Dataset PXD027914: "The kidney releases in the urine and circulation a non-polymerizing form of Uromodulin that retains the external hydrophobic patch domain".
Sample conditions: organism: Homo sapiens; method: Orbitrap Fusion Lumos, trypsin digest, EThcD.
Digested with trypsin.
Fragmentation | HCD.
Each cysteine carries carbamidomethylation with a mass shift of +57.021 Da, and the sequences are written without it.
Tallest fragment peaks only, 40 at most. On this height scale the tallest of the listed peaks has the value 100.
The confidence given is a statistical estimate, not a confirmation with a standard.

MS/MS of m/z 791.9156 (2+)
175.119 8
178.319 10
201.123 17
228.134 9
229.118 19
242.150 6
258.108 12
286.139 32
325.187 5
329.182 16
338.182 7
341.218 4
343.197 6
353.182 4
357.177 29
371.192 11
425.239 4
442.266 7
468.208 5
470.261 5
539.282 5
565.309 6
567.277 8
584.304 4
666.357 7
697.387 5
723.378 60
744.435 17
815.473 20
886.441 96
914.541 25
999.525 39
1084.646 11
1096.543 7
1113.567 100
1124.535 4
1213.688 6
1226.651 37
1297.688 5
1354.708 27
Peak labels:
y1	175.119
a2	201.123
internal IN	228.134
b2	229.118
internal GAI	242.150
internal EGA	258.108
b3	286.139
a4	329.182
y2	338.182
internal INL	341.218
b4	357.177
internal EGAI	371.192
a5	442.266
b5	470.261
y4	565.309
b6-NH3	567.277
b6	584.304
y5	666.357
b7	697.387
y6	723.378
y7	886.441
y8	999.525
y9-NH3	1096.543
y9	1113.567
y10	1226.651
y11	1297.688
y12	1354.708
Hits: {"VEGAINLYGTNIYR": "99%"}
Modifications: none | Precursor error: +1.0 ppm | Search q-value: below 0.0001 | Measured neutral mass: 1581.817 Da | Order not shown by the fragments: V1-E2, N11-I12